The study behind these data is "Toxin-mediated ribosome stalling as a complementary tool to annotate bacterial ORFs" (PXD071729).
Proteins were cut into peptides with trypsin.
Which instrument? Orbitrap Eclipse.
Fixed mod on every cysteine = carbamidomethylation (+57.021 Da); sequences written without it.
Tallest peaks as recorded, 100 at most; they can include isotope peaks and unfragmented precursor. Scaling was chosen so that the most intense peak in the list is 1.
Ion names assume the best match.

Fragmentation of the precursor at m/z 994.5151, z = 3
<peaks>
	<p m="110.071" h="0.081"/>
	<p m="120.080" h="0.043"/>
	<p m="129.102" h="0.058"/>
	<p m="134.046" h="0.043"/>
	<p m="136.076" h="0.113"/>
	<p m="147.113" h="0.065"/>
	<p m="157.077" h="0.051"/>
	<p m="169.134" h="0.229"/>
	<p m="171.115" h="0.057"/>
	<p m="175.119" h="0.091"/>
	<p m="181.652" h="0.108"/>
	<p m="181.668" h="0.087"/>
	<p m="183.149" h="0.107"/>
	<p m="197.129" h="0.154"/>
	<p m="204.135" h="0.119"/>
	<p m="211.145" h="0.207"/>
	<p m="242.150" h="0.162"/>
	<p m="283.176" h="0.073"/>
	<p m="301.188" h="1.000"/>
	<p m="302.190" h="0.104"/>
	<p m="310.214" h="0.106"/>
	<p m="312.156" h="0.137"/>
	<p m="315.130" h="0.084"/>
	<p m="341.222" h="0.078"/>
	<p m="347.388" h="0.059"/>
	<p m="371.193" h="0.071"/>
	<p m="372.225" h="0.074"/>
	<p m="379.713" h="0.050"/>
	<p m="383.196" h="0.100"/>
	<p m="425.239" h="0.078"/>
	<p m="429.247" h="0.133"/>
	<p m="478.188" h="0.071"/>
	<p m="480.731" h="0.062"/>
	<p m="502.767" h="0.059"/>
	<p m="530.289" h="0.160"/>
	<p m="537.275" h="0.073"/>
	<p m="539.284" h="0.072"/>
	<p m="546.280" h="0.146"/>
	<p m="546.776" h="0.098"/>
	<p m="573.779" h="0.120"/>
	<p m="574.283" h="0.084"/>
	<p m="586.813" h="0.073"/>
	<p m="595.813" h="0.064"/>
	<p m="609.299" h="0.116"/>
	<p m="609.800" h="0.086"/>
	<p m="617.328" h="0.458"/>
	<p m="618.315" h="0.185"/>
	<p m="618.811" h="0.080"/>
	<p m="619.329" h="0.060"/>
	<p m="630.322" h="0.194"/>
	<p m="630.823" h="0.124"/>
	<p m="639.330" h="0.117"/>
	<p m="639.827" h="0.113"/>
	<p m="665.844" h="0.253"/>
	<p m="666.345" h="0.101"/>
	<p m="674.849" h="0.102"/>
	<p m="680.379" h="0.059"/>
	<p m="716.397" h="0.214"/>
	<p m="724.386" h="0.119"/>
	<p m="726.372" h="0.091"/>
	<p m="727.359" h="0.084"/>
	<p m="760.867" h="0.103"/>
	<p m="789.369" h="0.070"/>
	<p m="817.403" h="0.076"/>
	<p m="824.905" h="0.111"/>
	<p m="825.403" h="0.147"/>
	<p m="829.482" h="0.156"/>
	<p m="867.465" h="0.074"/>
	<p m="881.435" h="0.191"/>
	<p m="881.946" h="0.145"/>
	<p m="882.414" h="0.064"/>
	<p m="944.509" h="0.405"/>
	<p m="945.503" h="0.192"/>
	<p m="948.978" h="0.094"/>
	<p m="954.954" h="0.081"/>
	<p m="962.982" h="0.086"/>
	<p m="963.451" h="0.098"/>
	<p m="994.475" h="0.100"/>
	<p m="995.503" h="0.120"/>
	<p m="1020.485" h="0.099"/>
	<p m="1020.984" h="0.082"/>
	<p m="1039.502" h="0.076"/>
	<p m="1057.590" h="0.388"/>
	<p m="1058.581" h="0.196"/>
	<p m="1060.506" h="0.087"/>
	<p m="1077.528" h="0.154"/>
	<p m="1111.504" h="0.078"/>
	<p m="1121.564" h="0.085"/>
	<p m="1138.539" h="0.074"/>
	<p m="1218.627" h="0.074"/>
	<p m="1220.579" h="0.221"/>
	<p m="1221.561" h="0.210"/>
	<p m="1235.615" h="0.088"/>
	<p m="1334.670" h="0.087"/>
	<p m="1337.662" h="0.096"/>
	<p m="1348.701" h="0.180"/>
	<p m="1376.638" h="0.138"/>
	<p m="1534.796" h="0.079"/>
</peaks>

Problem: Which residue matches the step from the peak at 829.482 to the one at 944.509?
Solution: Here the gap is 115.027, a match for aspartate (D) with its residue mass of 115.027.

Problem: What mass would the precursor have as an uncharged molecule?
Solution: The expression (m/z − 1.00728) × 3 evaluates to 2980.523 Da.

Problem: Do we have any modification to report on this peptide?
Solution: Negative.

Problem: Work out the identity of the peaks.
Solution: y1 +K at 147.113; y2 +G at 204.135; y3 +P at 301.188; y4 +A at 372.225; y5 +G at 429.247; y6 +T at 530.289; y7 +S at 617.328; y8 +V at 716.397; y9 +L at 829.482; y10 +D at 944.509; y11 +I at 1057.590; y15 at 1534.796; b2 +IP at 211.145; b3 +V at 310.214; b4 +D at 425.239; b9 at 867.465; b10²⁺ +H at 502.767; b11²⁺ +S at 546.280; b12²⁺ +V at 595.813; b13²⁺ +S at 639.330; b14 +A at 1348.701; b14²⁺ at 674.849; b15²⁺ +V at 724.386; b18²⁺ +GEQ at 881.435; b19²⁺ +Y at 962.982; y1-H2O at 129.102; y3-H2O at 283.176; b11-H2O²⁺ at 537.275; b12-H2O²⁺ at 586.813; b13-H2O²⁺ at 630.322; b14-H2O²⁺ at 665.844; a2 at 183.149; PV-CO internal at 169.134; AV internal at 171.115; PV internal at 197.129; PVD internal at 312.156; GEQ internal at 315.130; PVDA internal at 383.196; H immonium at 110.071; Y immonium at 136.076; y3 13C at 302.190; b13-H2O²⁺ 13C at 630.823; b13²⁺ 13C at 639.827; b14-H2O²⁺ 13C at 666.345

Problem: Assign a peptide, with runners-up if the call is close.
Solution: IPVDASANVHSVSAVGEQYIDLVSTGAPGK
Match probability: 0.99
Other contenders: -